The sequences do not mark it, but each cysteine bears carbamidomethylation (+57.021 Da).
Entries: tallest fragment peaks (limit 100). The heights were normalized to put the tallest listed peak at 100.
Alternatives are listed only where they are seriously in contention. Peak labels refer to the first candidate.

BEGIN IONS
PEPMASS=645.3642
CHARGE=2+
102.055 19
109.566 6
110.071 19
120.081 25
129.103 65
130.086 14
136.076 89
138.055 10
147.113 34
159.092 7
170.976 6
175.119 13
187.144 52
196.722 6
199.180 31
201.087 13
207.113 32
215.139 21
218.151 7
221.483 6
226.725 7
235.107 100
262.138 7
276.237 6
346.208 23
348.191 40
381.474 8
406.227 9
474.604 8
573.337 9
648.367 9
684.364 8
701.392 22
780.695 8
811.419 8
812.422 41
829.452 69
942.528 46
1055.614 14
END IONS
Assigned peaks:
m/z 235.107: b2+
m/z 136.076: imm Y
m/z 829.452: y8+
m/z 129.103: y1-H2O+
m/z 942.528: y9+
m/z 812.422: y8-NH3+
m/z 348.191: b3+
m/z 147.113: y1+
m/z 207.113: a2+
m/z 346.208: y4+
m/z 701.392: y7+
m/z 1055.614: y10+
m/z 130.086: y1-NH3+
m/z 573.337: y6+
m/z 684.364: y7-NH3+
m/z 218.151: y2+
Best hit: YALIQQNIGAAK (near certain)
Mods: none | Precursor mass error: -0.1 ppm | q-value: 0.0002 | Source protein: DUF3828 domain-containing protein (Fjoh_3898, A5FD12) | Position in protein: 231-242 | Protein's organism: Flavobacterium johnsoniae | Observed mass: 1288.714 Da | Residues the ladder does not order: Y1-A2, N7-I8, G9-A10

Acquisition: In terms of species, the sample is from Flavobacterium johnsoniae. Sample details: strain: CJ1827 (streptomycin-resistant derivative of ATCC 17061); material: cell lysate; medium: Casitone Yeast Extract (CYE); extract: anti-GFP co-immunoprecipitation after DSSO cross-linking. Proteolysis was carried out with trypsin. Instrument = Q Exactive Plus. Fragment m/z values are singly charged equivalents where a charge could be assigned, and as recorded otherwise.